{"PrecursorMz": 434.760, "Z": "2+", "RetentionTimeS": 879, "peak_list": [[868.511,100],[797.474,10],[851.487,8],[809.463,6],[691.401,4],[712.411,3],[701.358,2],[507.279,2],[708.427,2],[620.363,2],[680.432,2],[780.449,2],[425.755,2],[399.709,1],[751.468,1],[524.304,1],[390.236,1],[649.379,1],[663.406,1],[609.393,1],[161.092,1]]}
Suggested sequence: RPRNLAAA (90%)
Molecular formula: C36H65N15O10 | Share of listed intensity explained: 78% | Cleavages seen: 4 of 7 | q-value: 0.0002 | Protein match: Solute carrier family 25 member 3 (SLC25A3, Q00325) | Residues: 42-49 | Taxon: Homo sapiens | Measured neutral mass: 867.505 Da
Fragment ions:
y2: 161.092
b7++: 390.236
precursor-H2O++: 425.755
b4-NH3: 507.279
b4: 524.304
b5-NH3: 620.363
a6: 680.432
b6-NH3: 691.401
b6: 708.427
y7: 712.411
precursor: 868.511

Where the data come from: Taxon: Homo sapiens. Enzyme field: none; sample not digested. The spectra were recorded on Orbitrap Ascend.